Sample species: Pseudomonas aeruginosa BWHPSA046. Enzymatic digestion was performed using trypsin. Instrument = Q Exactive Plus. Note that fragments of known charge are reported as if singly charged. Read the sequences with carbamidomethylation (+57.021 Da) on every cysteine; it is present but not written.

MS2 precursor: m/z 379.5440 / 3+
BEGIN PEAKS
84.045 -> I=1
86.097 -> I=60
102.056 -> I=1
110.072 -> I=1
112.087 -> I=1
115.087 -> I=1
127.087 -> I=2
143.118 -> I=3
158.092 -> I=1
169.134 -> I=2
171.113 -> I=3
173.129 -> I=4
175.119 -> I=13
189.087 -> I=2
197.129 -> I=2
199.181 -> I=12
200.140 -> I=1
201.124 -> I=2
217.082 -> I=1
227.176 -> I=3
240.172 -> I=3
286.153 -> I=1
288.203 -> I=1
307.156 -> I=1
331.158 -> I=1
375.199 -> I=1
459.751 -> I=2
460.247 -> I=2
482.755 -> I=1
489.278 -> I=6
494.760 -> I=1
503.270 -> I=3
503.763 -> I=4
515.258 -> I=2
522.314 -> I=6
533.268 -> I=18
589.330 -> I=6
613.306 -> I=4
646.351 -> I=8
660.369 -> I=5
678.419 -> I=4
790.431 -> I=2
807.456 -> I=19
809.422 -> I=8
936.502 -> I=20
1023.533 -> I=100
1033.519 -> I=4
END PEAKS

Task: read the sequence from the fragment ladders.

The neutral mass is 1135.610 Da for the 3+ precursor at m/z 379.5440.

Here is the y series, read from the C-terminus and starting from water plus a proton (19.018):
y1 175.119: +156.101 = R
y2 288.203: +113.084 = L/I
y4 522.314: +234.111 = a gap (could be A + Y, or F + S, or H + P, in either order)
y5 678.419: +156.105 = R
y6 807.456: +129.037 = E
y7 936.502: +129.046 = E
y8 1023.533: +87.031 = S
Final y -> MH+: 113.08 = L/I

Combined: LSEER[234.111 Da]LR. These steps give only the mass of each gap. I and L are not distinguished.

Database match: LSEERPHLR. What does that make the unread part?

- PH: calculated 234.112, observed 234.111
Peptide mass: 1135.610 Da (calculated).

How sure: 0.99
Interpreted peaks:
mz,ion
175.119,y1 +R
288.203,y2 +L
522.314,y4 +PH
678.419,y5 +R
807.456,y6 +E
936.502,y7 +E
1023.533,y8 +S
201.124,b2 +LS
158.092,y1-NH3
790.431,y6-NH3
459.751,y7-H2O^2
503.270,y8-H2O^2
173.129,a2
189.087,SE-CO internal
217.082,SE internal
286.153,ER internal
84.045,imm E-H2O
86.097,imm L/I
102.056,imm E
110.072,imm H
112.087,imm R-NH3